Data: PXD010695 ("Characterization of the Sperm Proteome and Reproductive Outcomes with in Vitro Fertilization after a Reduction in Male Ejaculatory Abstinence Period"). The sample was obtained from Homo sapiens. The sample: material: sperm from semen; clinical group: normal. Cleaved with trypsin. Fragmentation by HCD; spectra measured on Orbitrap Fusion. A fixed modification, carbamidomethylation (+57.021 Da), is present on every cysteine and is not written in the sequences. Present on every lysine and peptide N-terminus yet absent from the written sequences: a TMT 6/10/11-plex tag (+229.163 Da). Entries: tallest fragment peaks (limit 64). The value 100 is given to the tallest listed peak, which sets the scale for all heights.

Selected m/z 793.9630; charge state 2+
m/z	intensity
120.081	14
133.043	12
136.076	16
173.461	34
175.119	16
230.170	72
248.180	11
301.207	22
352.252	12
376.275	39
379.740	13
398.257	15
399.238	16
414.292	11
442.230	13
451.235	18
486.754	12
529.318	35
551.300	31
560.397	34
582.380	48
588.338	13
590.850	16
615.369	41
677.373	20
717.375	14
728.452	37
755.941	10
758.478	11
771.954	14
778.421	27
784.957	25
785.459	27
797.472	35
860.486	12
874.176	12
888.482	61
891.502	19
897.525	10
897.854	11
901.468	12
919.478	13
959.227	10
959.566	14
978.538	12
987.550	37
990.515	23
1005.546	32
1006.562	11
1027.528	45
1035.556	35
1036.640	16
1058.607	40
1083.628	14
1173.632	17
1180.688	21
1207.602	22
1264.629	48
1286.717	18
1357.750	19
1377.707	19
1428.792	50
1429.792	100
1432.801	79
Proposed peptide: AIDLFTDAIK with a sodium ion in place of a proton (+21.982 Da) (unlocalised) [90%]
Matched peaks: 120.081 (imm. F) | 230.170 (whole tag) | 301.207 (b1) | 376.275 (y1) | 414.292 (b2) | 529.318 (b3) | 560.397 (y3) | 784.957 (precursor-H2O²⁺) | 785.459 (precursor-H2O²⁺+i) | 1027.528 (b7) | 1058.607 (y7) | 1173.632 (y8) | 1286.717 (y9)